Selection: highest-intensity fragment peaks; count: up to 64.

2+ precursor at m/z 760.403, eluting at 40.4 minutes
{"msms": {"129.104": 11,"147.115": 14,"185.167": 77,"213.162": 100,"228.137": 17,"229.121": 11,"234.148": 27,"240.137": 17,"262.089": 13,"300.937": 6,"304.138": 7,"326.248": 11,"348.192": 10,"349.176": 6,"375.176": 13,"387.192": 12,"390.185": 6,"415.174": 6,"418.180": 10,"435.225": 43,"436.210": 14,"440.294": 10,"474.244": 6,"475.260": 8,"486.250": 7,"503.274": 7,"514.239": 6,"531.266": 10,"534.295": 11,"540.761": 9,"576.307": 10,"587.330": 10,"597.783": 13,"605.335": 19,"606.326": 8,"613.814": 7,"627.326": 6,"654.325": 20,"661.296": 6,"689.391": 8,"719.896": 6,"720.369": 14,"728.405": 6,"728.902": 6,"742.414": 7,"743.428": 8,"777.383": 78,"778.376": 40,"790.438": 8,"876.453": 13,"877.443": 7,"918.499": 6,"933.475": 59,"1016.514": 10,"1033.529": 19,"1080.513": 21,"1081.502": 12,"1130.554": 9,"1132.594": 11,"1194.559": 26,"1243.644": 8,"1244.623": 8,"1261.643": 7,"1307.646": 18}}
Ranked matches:
* IVLNM[Oxidation]GVGDAVSNSK 99%
Chemical formula: C63H110N18O23S
Calculated monoisotopic mass: 1518.7712 Da
Matched intensity: 71%
Cleavages seen: 12 of 14
Protein match: Large ribosomal subunit protein uL5 (rplE, A0AB35G0G1)
Protein positions: 35-49
Protein's organism: Leuconostoc gelidum
Peak assignments: 129.10 is y1-H2O, 147.12 is y1, 185.17 is a2, 213.16 is b2, 228.14 is int LN, 234.15 is y2, 262.09 is int NM[Oxidation], 304.14 is int M[Oxidation]GV, 326.25 is b3, 348.19 is y3, 375.18 is int LNM[Oxidation], 418.18 is int NM[Oxidation]GV, 435.23 is y4, 440.29 is b4, 474.24 is int VLNM[Oxidation], 534.30 is y5, 540.76 is y11^2+, 587.33 is b5, 597.78 is y12^2+, 605.34 is y6, 627.33 is b6-NH3, 654.33 is y13^2+, 728.41 is precursor-CH4SO^2+, 728.90 is precursor-CH4SO^2+ iso1, 743.43 is b7, 777.38 is y8, 876.45 is y9, 933.48 is y10, 1016.51 is y11-CH4SO, 1080.51 is y11, 1130.55 is y12-CH4SO, 1194.56 is y12, 1243.64 is y13-CH4SO, 1307.65 is y13

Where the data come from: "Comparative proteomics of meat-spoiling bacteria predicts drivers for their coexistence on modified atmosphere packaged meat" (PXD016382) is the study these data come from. Sample conditions: material: bacterial cells; medium: meat simulation medium; time: exponential growth phase. Proteins were proteolysed with trypsin. Mass spectrometer Q Exactive HF-X, fragmentation HCD.